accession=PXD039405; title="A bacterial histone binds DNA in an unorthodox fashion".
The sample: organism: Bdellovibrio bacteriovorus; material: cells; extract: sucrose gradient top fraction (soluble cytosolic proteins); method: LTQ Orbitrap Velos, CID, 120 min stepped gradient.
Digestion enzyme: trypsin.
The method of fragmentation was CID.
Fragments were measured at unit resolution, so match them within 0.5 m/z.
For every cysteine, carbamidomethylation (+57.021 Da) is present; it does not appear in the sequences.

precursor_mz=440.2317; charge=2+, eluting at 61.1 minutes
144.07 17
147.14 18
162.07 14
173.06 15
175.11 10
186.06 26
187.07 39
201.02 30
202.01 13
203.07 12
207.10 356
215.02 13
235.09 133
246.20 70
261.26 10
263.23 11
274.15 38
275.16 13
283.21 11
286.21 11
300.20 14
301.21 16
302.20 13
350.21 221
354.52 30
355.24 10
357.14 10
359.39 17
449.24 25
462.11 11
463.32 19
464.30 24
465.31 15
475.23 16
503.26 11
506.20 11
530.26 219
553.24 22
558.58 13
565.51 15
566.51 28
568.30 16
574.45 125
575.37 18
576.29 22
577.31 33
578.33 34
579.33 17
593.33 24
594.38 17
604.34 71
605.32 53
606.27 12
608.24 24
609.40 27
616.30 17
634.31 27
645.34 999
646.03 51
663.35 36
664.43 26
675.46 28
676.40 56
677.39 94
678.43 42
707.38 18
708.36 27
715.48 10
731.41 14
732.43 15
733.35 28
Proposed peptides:
1. SFDVGQVK, almost certain
Mods: none | Monoisotopic mass: 878.4498 Da | Precursor error: -1.1 ppm | Bond coverage: 5 of 7 | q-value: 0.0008 | Protein: 6-hydroxymethylpterin diphosphokinase MptE-like domain-containing protein (Bd1677, Q6MMF6) | Taxon: Bdellovibrio bacteriovorus | Neutral mass: 878.449 Da
Annotated peaks: a2 207.10, b2 235.09, y2 246.20, b3 350.21, b4 449.24, y5 530.26, b6 634.31, y6 645.34, b7 733.35